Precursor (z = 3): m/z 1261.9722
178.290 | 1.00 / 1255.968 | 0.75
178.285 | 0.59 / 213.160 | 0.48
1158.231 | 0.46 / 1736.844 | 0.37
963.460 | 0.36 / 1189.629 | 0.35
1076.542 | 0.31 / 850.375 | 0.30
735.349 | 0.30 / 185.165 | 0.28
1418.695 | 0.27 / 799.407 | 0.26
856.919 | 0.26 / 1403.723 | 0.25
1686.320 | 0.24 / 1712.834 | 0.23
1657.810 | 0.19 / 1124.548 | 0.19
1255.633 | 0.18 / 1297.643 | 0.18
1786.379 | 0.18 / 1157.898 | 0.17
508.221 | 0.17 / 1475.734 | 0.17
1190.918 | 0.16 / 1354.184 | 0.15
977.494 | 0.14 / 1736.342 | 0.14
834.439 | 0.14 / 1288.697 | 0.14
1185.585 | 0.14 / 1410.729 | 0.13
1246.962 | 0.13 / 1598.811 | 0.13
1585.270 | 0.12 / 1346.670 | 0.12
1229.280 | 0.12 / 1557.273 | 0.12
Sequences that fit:
* VLVTGGSGYIGSHTC[Carbamidomethyl]VQLLQN[Deamidated]GHDVIILDNLC[Carbamidomethyl]NSK isolated at M+1 (confidence 90%)
Mods: carbamidomethylation on C15, deamidation on N21 and carbamidomethylation on C32; Elemental formula: C162H264N46O54S2; Monoisotopic mass: 3781.8767 Da; Explained intensity: 69%; Protein match: UDP-glucose 4-epimerase (galE, P09147); Location: 3-37; Organism: Escherichia coli; Measured neutral mass: 3782.895 Da (M+1 peak)
Explained peaks: y4 at 508.221, y6 at 735.349, y7 at 850.375, y8 at 963.460, y9 at 1076.542, y10 at 1189.629, y11 at 1288.697, y12 at 1403.723, y14++ at 799.407, y15 at 1712.834, y15++ at 856.919, y17++ at 977.494, y23++ at 1346.670, y25++ at 1418.695, y28++ at 1585.270, y32++ at 1736.342, y32+++ at 1157.898, y33+++ at 1190.918, b2 at 213.160, b9 at 834.439, b25++ at 1297.643, b26++ at 1354.184, b27++ at 1410.729, a2 at 185.165, parent-H2O+++ at 1255.633, parent-NH3+++ at 1255.968, y32+++ iso1 at 1158.231, y32++ iso1 at 1736.844

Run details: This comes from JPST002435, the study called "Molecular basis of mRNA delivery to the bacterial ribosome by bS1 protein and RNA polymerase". Sample from Escherichia coli. Sample details: fraction: peptide SEC fraction 6. Proteins were digested with trypsin. Mass spectrometer Orbitrap Fusion Lumos, fragmentation HCD.